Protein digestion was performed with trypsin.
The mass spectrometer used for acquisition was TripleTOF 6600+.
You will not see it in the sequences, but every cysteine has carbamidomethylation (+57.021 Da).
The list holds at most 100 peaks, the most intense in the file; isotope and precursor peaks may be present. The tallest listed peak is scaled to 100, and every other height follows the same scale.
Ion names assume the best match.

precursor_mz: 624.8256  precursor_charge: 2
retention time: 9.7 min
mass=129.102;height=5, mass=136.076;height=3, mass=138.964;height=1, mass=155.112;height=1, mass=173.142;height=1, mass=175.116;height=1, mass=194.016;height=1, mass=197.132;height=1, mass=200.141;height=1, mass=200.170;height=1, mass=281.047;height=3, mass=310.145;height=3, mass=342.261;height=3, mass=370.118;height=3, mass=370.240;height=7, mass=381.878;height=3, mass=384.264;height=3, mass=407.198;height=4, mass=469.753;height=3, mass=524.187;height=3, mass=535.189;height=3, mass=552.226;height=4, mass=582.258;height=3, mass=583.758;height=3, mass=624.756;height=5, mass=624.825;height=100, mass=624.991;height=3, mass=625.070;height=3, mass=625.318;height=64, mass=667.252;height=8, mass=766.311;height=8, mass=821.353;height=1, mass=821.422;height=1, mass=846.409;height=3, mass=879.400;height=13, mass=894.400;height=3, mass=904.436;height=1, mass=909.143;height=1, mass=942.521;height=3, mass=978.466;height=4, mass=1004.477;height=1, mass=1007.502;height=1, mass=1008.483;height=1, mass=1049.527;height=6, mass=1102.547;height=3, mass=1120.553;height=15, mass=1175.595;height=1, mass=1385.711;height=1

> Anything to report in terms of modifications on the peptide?
No, none to report.

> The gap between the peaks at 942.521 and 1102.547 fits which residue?
Difference 160.026, in line with cysteine (C) with carbamidomethylation (residue mass 160.031).

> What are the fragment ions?
| m/z | ion |
|---|---|
| 552.226 | y4 |
| 667.252 | y5 +D |
| 766.311 | y6 +V |
| 879.400 | y7 +I |
| 978.466 | y8 +V |
| 1049.527 | y9 +A |
| 1120.553 | y10 +A |
| 200.141 | b2 +KA |
| 370.240 | b4 +AV |
| 942.521 | b9 |
| 1102.547 | b10 +C |
| 129.102 | y1-H2O |
| 535.189 | y4-NH3 |
| 624.825 | precursor²⁺ |

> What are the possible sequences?
* KAAVIVDNMCK, probability 99%

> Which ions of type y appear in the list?
y4, y5, y6, y7, y8, y9 and y10.

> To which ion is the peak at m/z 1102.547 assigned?
m/z 1102.547 is assigned as b10, that is, the first 10 residues (KAAVIVDNMC), charge 1+.

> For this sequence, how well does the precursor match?
Computed m/z 624.8256, giving 0.0 ppm error.

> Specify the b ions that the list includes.
b2, b4, b9 and b10.